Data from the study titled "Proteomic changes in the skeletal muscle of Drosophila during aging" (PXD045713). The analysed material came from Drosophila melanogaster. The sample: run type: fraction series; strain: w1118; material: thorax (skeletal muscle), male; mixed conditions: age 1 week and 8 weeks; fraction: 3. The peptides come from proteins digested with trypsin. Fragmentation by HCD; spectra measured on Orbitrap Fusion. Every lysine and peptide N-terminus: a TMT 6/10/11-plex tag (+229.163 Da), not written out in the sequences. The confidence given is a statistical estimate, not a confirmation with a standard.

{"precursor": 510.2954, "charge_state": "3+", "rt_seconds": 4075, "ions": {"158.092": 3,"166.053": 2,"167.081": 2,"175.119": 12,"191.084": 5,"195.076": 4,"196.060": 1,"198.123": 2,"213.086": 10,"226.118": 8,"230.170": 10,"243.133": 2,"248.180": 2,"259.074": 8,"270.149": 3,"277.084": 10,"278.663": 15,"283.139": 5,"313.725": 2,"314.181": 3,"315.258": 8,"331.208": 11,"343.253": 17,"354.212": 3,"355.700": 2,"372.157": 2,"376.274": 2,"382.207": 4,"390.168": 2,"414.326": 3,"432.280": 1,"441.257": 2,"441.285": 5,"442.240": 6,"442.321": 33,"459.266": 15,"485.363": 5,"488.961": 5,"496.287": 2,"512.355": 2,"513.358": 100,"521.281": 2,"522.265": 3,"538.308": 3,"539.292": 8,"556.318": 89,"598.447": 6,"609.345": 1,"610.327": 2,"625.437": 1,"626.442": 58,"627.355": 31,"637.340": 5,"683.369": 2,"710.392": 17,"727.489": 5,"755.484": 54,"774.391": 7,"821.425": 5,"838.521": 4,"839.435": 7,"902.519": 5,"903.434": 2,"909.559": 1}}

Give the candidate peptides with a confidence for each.
IVALEM(+15.99)APQGVR
Assignment confidence: 99%

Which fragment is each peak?
175.119 y1, 331.208 y3, 459.266 y4, 556.318 y5, 278.663 y5++, 627.355 y6, 314.181 y6++, 774.391 y7, 903.434 y8, 343.253 b1, 442.321 b2, 513.358 b3, 626.442 b4, 755.484 b5, 902.519 b6, 158.092 y1-NH3, 441.257 y4-H2O, 442.240 y4-NH3, 539.292 y5-NH3, 270.149 y5-NH3++, 610.327 y6-NH3, 710.392 y7-CH4SO, 839.435 y8-CH4SO, 838.521 b6-CH4SO, 909.559 b7-CH4SO, 315.258 a1, 414.326 a2, 485.363 a3, 598.447 a4, 727.489 a5, 488.961 parent-CH4SO+++, 198.123 internal PQ-CO, 226.118 internal PQ, 243.133 internal LE, 259.074 internal EM(+15.99)-H2O, 277.084 internal EM(+15.99), 283.139 internal PQG, 372.157 internal LEM(+15.99)-H2O, 382.207 internal PQGV, 390.168 internal LEM(+15.99), 230.170 whole tag

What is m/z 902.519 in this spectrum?
The peak at m/z 902.519 is assigned to b6, which represents the first 6 residues (IVALEM), charge 1+.

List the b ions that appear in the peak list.
b1, b2, b3, b4, b5 and b6.

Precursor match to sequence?
The error is -0.1 ppm, given a calculated m/z of 510.2955.

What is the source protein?
RH05486p (CG3699, Q5BII6), residues 166 to 177 (other genes whose proteins hold it: 1).